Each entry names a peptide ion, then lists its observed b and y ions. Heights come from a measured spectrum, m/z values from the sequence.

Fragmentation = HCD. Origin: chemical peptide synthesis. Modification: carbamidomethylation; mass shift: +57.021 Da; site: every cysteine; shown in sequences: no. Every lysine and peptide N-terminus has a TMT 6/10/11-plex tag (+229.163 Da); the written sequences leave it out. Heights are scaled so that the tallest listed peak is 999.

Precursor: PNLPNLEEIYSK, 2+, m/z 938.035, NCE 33
327.2230  10 [b1] / 376.2757  270 [y1] / 441.2659  500 [b2] / 463.3078  370 [y2] / 554.3500  999 [b3] / 626.3711  350 [y3] / 651.4027  20 [b4] / 661.3637  10 [y9(2+)]
717.9057  10 [y10(2+)] / 739.4551  160 [y4] / 765.4457  90 [b5] / 868.4977  150 [y5] / 878.5297  80 [b6] / 997.5403  90 [y6] / 1007.5723  110 [b7] / 1110.6244  50 [y7]
1136.6149  120 [b8] / 1224.6674  30 [y8] / 1249.6990  90 [b9] / 1321.7201  480 [y9] / 1412.7623  50 [b10] / 1434.8042  30 [y10] / 1499.7943  20 [b11] / 1548.8470  20 [y11]

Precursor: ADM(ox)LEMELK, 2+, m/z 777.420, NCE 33
301.2073  320 [b1] / 376.2757  619 [y1] / 416.2343  999 [b2] / 489.3598  529 [y2] / 563.2697  50 [b3] / 618.4024  270 [y3] / 676.3537  50 [b4] / 749.4429  420 [y4]
805.3963  120 [b5] / 878.4855  300 [y5] / 991.5695  240 [y6] / 1065.4794  180 [b7] / 1138.6050  70 [y7] / 1178.5635  80 [b8] / 1253.6318  50 [y8]

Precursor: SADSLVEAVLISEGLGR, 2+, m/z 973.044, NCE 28
175.1190  55 [y1] / 232.1404  55 [y2] / 317.2022  111 [b1] / 388.2393  139 [b2] / 402.2459  305 [y4] / 503.2663  999 [b3] / 531.2885  55 [y5] / 590.2983  111 [b4]
618.3206  222 [y6] / 703.3824  250 [b5] / 731.4046  111 [y7] / 802.4508  222 [b6] / 844.4887  222 [y8] / 931.4934  278 [b7] / 943.5571  83 [y9] / 1002.5305  139 [b8]
1014.5942  222 [y10] / 1101.5989  222 [b9] / 1143.6368  250 [y11] / 1242.7052  194 [y12] / 1327.7671  111 [b11] / 1442.8213  472 [y14] / 1557.8483  83 [y15]

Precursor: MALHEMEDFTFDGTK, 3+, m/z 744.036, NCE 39
341.6990  639 [b4(2+)] / 361.2107  70 [b1] / 376.2757  220 [y1] / 406.2203  999 [b5(2+)] / 432.2478  280 [b2] / 471.7406  180 [b6(2+)] / 477.3234  90 [y2] / 534.3448  609 [y3]
536.2618  220 [b7(2+)] / 545.3318  759 [b3] / 593.7753  709 [b8(2+)] / 644.8166  20 [y9(2+)] / 649.3718  360 [y4] / 667.3096  30 [b9(2+)] / 682.3908  200 [b4] / 796.4402  250 [y5]
811.4333  110 [b5] / 897.4879  140 [y6] / 942.4739  20 [b6] / 1044.5563  40 [y7] / 1071.5165  20 [b7] / 1159.5833  30 [y8] / 1186.5435  40 [b8] / 1288.6259  20 [y9]

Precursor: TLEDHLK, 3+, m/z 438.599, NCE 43
313.7130  90 [y3(2+)] / 331.2179  410 [b1] / 371.2265  20 [y4(2+)] / 376.2757  999 [y1] / 413.2188  70 [b5(2+)] / 444.3019  250 [b2] / 489.3598  559 [y2] / 573.3445  220 [b3]
626.4187  30 [y3] / 688.3715  589 [b4] / 741.4457  10 [y4] / 825.4304  20 [b5]

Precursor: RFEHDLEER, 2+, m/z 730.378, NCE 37
175.1190  829 [y1] / 304.1616  959 [y2] / 386.2713  190 [b1] / 433.2041  30 [y3] / 457.7377  629 [b5(2+)] / 514.2798  110 [b6(2+)] / 533.3397  40 [b2] / 546.2882  999 [y4]
578.8011  210 [b7(2+)] / 643.3223  220 [b8(2+)] / 661.3151  80 [y5] / 662.3823  200 [b3] / 798.3741  230 [y6] / 799.4412  90 [b4] / 914.4682  729 [b5] / 927.4166  60 [y7]
1027.5522  60 [b6] / 1074.4851  270 [y8] / 1156.5948  270 [b7] / 1285.6375  240 [b8]

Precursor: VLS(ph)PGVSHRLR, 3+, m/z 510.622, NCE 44
175.1190  999 [y1] / 288.2030  270 [y2] / 291.1852  50 [y4(2+)] / 329.2386  729 [b1] / 334.7012  140 [y5(2+)] / 384.2354  40 [y6(2+)] / 412.7461  40 [y7(2+)] / 442.3227  280 [b2]
444.3041  70 [y3] / 461.2725  420 [y8(2+)] / 581.3630  90 [y4] / 668.3951  150 [y5] / 824.4849  40 [y7] / 862.4637  30 [b6] / 921.5377  30 [y8]

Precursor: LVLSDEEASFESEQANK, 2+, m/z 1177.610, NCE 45
343.2543  999 [b1] / 376.2757  180 [y1] / 442.3227  579 [b2] / 490.3187  120 [y2] / 555.4067  180 [b3] / 561.3558  90 [y3] / 642.4388  70 [b4] / 689.4144  40 [y4]
757.4657  300 [b5] / 818.4570  20 [y5] / 886.5083  130 [b6] / 905.4890  20 [y6] / 1015.5509  120 [b7] / 1034.5316  10 [y7] / 1086.5880  60 [b8] / 1173.6200  30 [b9]

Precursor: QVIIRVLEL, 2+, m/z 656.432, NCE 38
132.1019  60 [y1] / 261.1445  90 [y2] / 358.2288  929 [b1] / 374.2286  40 [y3] / 420.2869  789 [b5(2+)] / 457.2972  589 [b2] / 469.8211  160 [b6(2+)] / 526.3631  330 [b7(2+)]
570.3813  999 [b3] / 590.8844  899 [b8(2+)] / 629.3981  160 [y5] / 683.4653  310 [b4] / 742.4822  170 [y6] / 839.5665  20 [b5] / 855.5662  250 [y7] / 954.6346  420 [y8]
1051.7189  10 [b7]

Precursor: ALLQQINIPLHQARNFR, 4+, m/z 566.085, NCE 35
175.1190  70 [y1] / 301.2073  80 [b1] / 322.1874  10 [y2] / 380.2125  50 [y9(3+)] / 396.2172  10 [y6(2+)] / 414.2914  470 [b2] / 436.2303  20 [y3] / 464.7466  80 [y7(2+)]
521.2887  60 [y8(2+)] / 527.3754  549 [b3] / 569.8151  999 [y9(2+)] / 626.3571  160 [y10(2+)] / 655.4340  350 [b4] / 683.3785  689 [y11(2+)] / 739.9206  260 [y12(2+)] / 783.4926  300 [b5]
791.4271  10 [y6] / 803.9499  130 [y13(2+)] / 867.9792  10 [y14(2+)] / 896.5767  30 [b6] / 928.4860  10 [y7] / 1010.6196  50 [b7] / 1138.6228  30 [y9]

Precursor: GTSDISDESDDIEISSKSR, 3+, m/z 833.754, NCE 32
175.1190  179 [y1] / 262.1510  64 [y2] / 287.1917  90 [b1] / 310.2081  13 [y3(2+)] / 353.7241  51 [y4(2+)] / 388.2393  128 [b2] / 397.2401  90 [y5(2+)] / 453.7821  371 [y6(2+)]
475.2714  77 [b3] / 518.3034  154 [y7(2+)] / 574.8455  871 [y8(2+)] / 590.2983  999 [b4] / 619.4089  26 [y3] / 632.3589  500 [y9(2+)] / 689.8724  38 [y10(2+)] / 703.3824  346 [b5]
706.4409  102 [y4] / 733.3884  192 [y11(2+)] / 790.4144  205 [b6] / 793.4730  346 [y5] / 797.9097  320 [y12(2+)] / 855.4232  51 [y13(2+)] / 898.9392  102 [y14(2+)] / 905.4413  602 [b7]
906.5570  179 [y6] / 955.4813  205 [y15(2+)] / 1012.9947  26 [y16(2+)] / 1034.4840  218 [b8] / 1035.5996  295 [y7] / 1056.5107  64 [y17(2+)] / 1107.0345  51 [y18(2+)] / 1119.5549  26 [b17(2+)]
1121.5160  38 [b9] / 1148.6836  141 [y8] / 1163.0709  166 [b18(2+)] / 1236.5430  218 [b10] / 1263.7106  115 [y9] / 1351.5698  577 [b11] / 1378.7375  64 [y10] / 1464.6539  64 [b12]
1465.7695  115 [y11] / 1593.6965  102 [b13] / 1706.7806  26 [b14] / 1709.8391  38 [y13] / 1796.8711  51 [y14] / 1909.9552  26 [y15]

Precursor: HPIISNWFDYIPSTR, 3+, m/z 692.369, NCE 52
175.1190  180 [y1] / 184.1182  40 [b1(2+)] / 232.6446  30 [b2(2+)] / 276.1666  40 [y2] / 289.1866  50 [b3(2+)] / 345.7286  10 [b4(2+)] / 363.1987  40 [y3] / 367.2291  999 [b1]
460.2514  220 [y4] / 464.2819  90 [b2] / 573.3355  30 [y5] / 577.3660  130 [b3] / 690.4500  20 [b4] / 736.3988  70 [y6] / 851.4258  20 [y7] / 891.5250  20 [b6]
998.4942  10 [y8]

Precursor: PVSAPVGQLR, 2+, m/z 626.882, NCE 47
175.1190  999 [y1] / 288.2030  130 [y2] / 327.2230  20 [b1] / 416.2616  40 [y3] / 426.2914  270 [b2] / 473.2831  90 [y4] / 513.3234  480 [b3] / 572.3515  20 [y5]
584.3605  629 [b4] / 669.4042  160 [y6] / 681.4133  60 [b5] / 740.4413  80 [y7] / 780.4817  60 [b6] / 827.4734  120 [y8] / 837.5032  60 [b7] / 926.5418  50 [y9]
965.5618  20 [b8]

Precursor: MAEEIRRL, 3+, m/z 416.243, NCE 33
132.1019  10 [y1] / 222.6557  370 [y3(2+)] / 279.1977  999 [y4(2+)] / 288.2030  60 [y2] / 343.7190  200 [y5(2+)] / 361.2107  150 [b1] / 432.2478  330 [b2] / 443.7589  70 [y7(2+)]
480.2627  50 [b6(2+)] / 561.2904  360 [b3] / 690.3330  310 [b4]